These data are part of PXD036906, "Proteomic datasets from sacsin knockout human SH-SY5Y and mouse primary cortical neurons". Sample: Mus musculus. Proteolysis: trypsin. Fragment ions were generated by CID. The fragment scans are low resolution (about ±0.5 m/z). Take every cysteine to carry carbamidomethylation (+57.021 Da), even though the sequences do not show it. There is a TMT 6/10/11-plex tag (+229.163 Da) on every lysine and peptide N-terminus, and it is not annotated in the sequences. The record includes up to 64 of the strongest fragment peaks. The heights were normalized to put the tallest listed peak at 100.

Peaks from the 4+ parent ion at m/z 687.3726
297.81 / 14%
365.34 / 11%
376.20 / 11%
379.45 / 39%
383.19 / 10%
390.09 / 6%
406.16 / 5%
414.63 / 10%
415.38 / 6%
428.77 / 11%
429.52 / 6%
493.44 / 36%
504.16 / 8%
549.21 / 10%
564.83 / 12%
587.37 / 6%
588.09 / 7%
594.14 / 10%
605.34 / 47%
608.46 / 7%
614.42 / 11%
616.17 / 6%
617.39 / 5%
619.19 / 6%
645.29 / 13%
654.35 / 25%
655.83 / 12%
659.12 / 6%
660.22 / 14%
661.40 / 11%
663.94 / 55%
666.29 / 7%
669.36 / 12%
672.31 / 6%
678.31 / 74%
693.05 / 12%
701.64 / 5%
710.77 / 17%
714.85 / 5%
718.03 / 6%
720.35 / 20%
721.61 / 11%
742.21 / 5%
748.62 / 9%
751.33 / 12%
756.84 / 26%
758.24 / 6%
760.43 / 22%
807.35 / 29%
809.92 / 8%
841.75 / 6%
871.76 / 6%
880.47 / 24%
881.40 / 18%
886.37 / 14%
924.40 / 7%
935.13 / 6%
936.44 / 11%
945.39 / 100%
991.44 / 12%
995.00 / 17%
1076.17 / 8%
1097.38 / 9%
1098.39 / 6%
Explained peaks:
y1: 376.20
y2: 504.16
y3-H2O: 587.37
y3: 605.34
b10²⁺: 614.42
y9²⁺: 654.35
b11²⁺: 663.94
y10²⁺: 710.77
b12²⁺: 720.35
y11²⁺: 760.43
y12²⁺: 809.92
b16²⁺: 935.13
b17²⁺: 991.44
ID: VAVGQDDLTVVLNEEGICTQK
Confidence: 90%
Modified residues: only the fixed ones
Calculated mass: 2745.4624 Da
Mass error: -0.4 ppm
Bonds covered: 9 of 20
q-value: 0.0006
Precursor neutral mass: 2745.461 Da
Order not fixed by the main ion series: V1-T9, N13-G16